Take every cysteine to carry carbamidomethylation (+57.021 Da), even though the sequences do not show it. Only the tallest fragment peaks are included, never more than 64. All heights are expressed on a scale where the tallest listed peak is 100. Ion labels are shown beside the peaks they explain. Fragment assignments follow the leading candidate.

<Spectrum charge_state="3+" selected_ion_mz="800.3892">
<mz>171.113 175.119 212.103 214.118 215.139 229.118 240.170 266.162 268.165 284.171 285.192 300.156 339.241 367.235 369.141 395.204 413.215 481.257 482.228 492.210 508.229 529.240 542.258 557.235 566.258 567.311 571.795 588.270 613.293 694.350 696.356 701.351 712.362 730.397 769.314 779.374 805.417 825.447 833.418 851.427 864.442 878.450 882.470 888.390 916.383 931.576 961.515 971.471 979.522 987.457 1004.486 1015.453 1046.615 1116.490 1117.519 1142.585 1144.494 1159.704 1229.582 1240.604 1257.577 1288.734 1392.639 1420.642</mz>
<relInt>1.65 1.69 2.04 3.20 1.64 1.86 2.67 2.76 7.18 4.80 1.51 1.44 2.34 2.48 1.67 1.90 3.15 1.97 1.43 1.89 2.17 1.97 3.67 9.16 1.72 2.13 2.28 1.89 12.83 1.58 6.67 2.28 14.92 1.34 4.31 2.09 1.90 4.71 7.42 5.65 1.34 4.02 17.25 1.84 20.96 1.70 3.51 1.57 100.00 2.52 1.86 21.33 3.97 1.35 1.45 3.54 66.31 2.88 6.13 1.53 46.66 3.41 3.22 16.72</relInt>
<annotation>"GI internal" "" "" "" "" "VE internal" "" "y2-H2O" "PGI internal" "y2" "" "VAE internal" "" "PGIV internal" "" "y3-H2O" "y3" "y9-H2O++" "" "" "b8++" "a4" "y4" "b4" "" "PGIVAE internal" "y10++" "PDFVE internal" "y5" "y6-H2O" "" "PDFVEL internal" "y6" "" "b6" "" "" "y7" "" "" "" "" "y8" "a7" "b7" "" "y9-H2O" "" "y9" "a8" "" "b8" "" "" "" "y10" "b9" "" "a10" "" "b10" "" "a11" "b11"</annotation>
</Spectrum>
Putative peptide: (+27.99)-LYDHPDFVELYPGIVAEEHK
Match confidence: 0.75
Competing matches: something unlisted 0.25
Measured neutral mass: 2398.146 Da

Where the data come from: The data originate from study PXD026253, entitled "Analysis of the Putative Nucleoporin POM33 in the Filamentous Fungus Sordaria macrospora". The sample was taken from Sordaria macrospora. Conditions of this sample: material: mycelium; medium: biomalt maize medium (BMM), liquid; time: 3 days growth; extract: anti-TagRFP-T pulldown, in-gel tryptic digest. The digestion used trypsin. Measurements were performed with Q Exactive HF as the instrument. Note that fragments of known charge are reported as if singly charged.